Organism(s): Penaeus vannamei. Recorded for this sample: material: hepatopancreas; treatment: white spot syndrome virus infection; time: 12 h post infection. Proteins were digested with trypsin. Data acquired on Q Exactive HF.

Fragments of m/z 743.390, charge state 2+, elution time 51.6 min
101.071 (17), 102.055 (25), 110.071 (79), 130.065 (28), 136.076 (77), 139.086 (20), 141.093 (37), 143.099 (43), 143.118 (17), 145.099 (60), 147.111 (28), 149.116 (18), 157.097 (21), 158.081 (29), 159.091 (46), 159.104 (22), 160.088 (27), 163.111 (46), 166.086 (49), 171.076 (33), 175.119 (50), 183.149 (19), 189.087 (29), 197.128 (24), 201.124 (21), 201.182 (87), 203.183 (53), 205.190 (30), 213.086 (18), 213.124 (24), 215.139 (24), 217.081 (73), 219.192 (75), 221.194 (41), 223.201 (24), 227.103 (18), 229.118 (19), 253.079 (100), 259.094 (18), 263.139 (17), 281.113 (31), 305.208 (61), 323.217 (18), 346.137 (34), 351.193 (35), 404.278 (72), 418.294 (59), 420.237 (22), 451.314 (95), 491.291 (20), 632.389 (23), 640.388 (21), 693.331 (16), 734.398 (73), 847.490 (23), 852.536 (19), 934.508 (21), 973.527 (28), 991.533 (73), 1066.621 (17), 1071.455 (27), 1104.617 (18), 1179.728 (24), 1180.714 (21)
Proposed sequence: [iTRAQ8plex]-VNTDLSGITDF
How sure: 0.99
Modifications: an iTRAQ 8-plex tag on the N-terminus; Elemental formula: C58[13C]7H104N15[15N]O23; Monoisotopic mass: 1484.7665 Da; Bonds covered: 8 of 10; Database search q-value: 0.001; Neutral mass: 1484.765 Da; Specificity: one end was not made by the enzyme; Order not shown by the fragments: N2-D4
Assignments:
* 166.086 = y1
* 281.113 = y2
* 404.278 = b1
* 734.398 = b4
* 847.490 = b5
* 934.508 = b6
* 973.527 = b7-H2O
* 991.533 = b7
* 1104.617 = b8